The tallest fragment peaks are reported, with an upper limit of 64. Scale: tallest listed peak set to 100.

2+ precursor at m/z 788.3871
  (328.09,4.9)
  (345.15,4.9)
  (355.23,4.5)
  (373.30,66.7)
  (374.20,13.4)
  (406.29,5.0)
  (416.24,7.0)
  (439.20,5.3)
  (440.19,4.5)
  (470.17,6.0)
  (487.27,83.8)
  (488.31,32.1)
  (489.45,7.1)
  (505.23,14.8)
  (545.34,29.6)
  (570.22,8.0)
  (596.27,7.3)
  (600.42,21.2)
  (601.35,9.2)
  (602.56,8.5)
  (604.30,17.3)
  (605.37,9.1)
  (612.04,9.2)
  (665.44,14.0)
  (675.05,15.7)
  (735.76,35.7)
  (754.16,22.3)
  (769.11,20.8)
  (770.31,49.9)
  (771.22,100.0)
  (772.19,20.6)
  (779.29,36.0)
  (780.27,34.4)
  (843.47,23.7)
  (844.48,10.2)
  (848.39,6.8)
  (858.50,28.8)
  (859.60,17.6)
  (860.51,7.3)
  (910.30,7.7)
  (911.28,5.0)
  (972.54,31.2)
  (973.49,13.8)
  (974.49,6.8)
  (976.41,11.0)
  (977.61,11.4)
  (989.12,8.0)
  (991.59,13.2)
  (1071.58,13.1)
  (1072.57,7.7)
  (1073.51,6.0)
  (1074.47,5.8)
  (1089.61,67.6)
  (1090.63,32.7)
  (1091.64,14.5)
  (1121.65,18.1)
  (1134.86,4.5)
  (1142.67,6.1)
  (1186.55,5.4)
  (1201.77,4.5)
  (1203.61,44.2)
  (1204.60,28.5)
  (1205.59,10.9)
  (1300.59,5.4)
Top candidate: VFEEVEDQINPTR
P(correct): 0.99
Lower-ranked matches: none found
Mods: none
Molecular formula: C68H106N18O25
Monoisotopic mass: 1574.7577 Da
Precursor mass error: +1.3 ppm
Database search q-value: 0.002
Order taken from the database: V1-F2, T12-R13
Peak labels: 487.27 y4 | 1089.61 b9 | 373.30 y3 | 1203.61 b10 | 779.29 prec-H2O(2+) | 1090.63 b9 13C | 488.31 y4 13C | 972.54 y8 | 1204.60 b10 13C | 843.47 y7 | 600.42 y5 | 604.30 b5 | 505.23 b4 | 665.44 y11(2+) | 973.49 y8 13C | 374.20 y3 13C | 1071.58 y9 or b9-H2O | 976.41 b8 | 844.48 y7 13C | 601.35 y5 13C | 605.37 b5 13C | 848.39 b7 | 1186.55 b10-NH3 | 1300.59 b11 | 355.23 y3-H2O

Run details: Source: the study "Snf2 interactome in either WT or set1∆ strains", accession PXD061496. Material from Saccharomyces cerevisiae was analysed. Conditions of this sample: material: Snf2-GFP affinity purification; extract: GFP nanobody pull-down, in-gel trypsin digest. The protease here was trypsin. The spectra were recorded on Orbitrap Fusion. Expect fragment mass errors of up to 0.5 m/z.